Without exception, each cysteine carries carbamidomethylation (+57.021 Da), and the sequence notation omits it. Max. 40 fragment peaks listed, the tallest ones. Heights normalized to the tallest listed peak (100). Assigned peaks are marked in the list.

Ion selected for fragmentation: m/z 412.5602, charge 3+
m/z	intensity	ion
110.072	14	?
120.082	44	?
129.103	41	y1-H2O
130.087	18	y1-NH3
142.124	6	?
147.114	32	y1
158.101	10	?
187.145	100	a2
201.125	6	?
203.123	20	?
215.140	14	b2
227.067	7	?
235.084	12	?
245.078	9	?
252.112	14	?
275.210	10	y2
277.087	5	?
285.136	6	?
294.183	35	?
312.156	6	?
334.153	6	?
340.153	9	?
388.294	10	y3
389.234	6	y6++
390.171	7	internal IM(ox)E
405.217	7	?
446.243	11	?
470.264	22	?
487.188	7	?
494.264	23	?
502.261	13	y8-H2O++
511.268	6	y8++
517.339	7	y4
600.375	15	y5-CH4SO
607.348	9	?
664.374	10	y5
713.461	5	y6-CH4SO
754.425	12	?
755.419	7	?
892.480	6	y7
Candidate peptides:
1. TIEDIM(ox)ELKK (99%)
Modified residues: oxidation on M6
Chemical formula: C53H94N12O19S
Explained intensity: 49%
Cleavages seen: 8 of 9
Organism: Homo sapiens
Order taken from the database: T1-I2

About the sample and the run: Source species: Homo sapiens. Enzyme used for proteolysis: trypsin. Fragmentation by HCD.